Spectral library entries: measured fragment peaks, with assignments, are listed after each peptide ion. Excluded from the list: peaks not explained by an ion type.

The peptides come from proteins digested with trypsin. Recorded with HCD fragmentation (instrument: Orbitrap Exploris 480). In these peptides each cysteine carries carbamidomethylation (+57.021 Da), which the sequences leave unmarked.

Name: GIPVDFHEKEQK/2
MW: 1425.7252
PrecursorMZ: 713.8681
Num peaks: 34
110.071 1 H immonium
129.102 7 y1-18
130.086 2 y1-17
143.118 17 a2
147.113 5 y1
169.133 7 int PV-28
171.113 4 b2
197.128 4 int PV
257.161 2 y2-18
258.143 3 y2-17
268.165 2 b3
275.172 3 y2
312.155 8 int PVD
386.203 1 y3-18
404.214 2 y3
459.222 2 int PVDF
473.240 1 y7(2+)
530.756 6 y8(2+)
532.311 3 y4
580.290 2 y9(2+)
596.281 2 int PVDFH
619.811 8 y10-18(2+)
620.308 9 y10-17(2+)
628.817 100 y10(2+)
661.352 4 y5
725.327 3 int PVDFHE
798.409 6 y6
945.477 6 y7
1042.496 1 y8-18
1060.505 11 y8
1152.568 2 b10
1159.573 4 y9
1256.628 12 y10
1280.621 1 b11
Certainty: 0.99